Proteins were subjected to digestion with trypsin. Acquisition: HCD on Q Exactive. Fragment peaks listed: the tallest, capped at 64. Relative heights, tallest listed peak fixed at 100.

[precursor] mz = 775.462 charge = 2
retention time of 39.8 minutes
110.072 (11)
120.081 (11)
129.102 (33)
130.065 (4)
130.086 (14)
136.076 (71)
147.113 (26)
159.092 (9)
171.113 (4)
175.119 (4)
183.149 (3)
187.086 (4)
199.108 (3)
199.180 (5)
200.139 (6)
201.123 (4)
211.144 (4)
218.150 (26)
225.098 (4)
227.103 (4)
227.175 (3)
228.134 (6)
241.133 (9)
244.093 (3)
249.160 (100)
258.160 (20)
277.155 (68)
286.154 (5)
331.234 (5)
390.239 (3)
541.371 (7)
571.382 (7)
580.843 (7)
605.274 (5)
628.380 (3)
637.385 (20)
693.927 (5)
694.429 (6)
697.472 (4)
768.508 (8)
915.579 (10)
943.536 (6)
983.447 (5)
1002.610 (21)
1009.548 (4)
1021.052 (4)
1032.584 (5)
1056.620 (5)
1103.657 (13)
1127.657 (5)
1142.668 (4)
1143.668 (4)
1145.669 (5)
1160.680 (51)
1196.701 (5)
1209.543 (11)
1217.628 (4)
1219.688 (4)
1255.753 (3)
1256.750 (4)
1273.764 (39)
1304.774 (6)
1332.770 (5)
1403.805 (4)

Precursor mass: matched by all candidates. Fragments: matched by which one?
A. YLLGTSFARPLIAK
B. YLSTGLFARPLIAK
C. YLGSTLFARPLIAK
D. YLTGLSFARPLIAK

Answer A: YLLGTSFARPLIAK.

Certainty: 99%
Fragment ions:
| m/z | ion |
|---|---|
| 120.081 | Imm-F |
| 129.102 | y1-H2O |
| 130.086 | y1-NH3 |
| 136.076 | Imm-Y |
| 147.113 | y1 |
| 171.113 | int(LG) |
| 183.149 | int(PL-CO) |
| 199.180 | int(LL-CO) |
| 200.139 | y2-H2O |
| 201.123 | y2-NH3 |
| 211.144 | int(PL) |
| 218.150 | y2 |
| 227.175 | int(LL) |
| 249.160 | a2 |
| 277.155 | b2 |
| 331.234 | y3 |
| 390.239 | b3 |
| 541.371 | y5 |
| 580.843 | y11++ |
| 628.380 | y12-H2O++ |
| 637.385 | y12++ |
| 693.927 | y13++ |
| 694.429 | y13++ iso1 |
| 697.472 | y6 |
| 768.508 | y7 |
| 915.579 | y8 |
| 1002.610 | y9 |
| 1009.548 | b9 |
| 1103.657 | y10 |
| 1142.668 | y11-H2O |
| 1143.668 | y11-H2O iso1 |
| 1160.680 | y11 |
| 1219.688 | b11 |
| 1255.753 | y12-H2O |
| 1256.750 | y12-H2O iso1 |
| 1273.764 | y12 |
| 1304.774 | a12 |
| 1332.770 | b12 |
| 1403.805 | b13 |